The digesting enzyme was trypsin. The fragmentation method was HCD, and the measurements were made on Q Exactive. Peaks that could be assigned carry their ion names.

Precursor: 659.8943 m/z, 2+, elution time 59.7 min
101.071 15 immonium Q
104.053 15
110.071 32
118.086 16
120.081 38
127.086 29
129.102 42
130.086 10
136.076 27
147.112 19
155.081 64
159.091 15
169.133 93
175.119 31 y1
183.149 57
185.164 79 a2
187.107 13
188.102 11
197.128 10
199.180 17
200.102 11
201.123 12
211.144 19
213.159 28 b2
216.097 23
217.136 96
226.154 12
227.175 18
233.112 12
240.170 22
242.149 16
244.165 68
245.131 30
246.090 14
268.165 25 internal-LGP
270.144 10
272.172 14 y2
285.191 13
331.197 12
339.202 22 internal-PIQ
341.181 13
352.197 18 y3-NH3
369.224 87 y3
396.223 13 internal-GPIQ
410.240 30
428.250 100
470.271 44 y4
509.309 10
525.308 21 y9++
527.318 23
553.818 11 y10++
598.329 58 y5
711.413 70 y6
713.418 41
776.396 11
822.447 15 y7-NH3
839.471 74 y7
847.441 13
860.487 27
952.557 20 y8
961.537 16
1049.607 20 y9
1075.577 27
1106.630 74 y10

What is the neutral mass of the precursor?
M = (m/z − 1.00728) × 2 = 1317.774 Da.

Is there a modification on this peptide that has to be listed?
No, there is none to report.

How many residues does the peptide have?
Its length is 12 residues.

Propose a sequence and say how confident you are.
- VLGPIQLQTPPR | 99%

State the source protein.
Scavenger receptor cysteine-rich domain-containing protein DMBT1 (DMBT1, Q9UGM3, Homo sapiens), residues 2396 to 2407.

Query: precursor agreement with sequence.
Error in ppm: -2.1 (calculated m/z 659.8957).

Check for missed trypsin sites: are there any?
There are none.